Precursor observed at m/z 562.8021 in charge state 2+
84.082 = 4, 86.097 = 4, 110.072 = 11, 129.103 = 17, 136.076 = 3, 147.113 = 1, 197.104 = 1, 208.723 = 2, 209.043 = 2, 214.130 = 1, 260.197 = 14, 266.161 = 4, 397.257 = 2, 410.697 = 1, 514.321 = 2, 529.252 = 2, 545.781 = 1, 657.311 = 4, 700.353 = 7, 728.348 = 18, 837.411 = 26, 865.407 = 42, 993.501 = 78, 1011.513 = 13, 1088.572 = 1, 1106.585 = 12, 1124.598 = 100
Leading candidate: GRWEQAHKL (99%)
Bond coverage: 6 of 8
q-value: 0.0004
Species: Homo sapiens
Assignments: 260.197 -> y(2), 397.257 -> y(3), 214.130 -> b(2), 529.252 -> b(4), 657.311 -> b(5), 728.348 -> b(6), 865.407 -> b(7), 993.501 -> b(8), 197.104 -> b(2)-NH3, 700.353 -> a(6), 837.411 -> a(7), 1124.598 -> prec, 266.161 -> internal HK, 84.082 -> imm K-NH3, 86.097 -> imm L/I, 110.072 -> imm H

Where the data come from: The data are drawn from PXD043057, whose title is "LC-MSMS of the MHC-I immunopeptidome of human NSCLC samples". Source species: Homo sapiens. The sample: material: lung tumor tissue; clinical group: non-small cell lung carcinoma; extract: MHC class I immunoprecipitation (W6/32), eluted peptides. No protease was used to prepare these peptides. Instrument | orbitrap.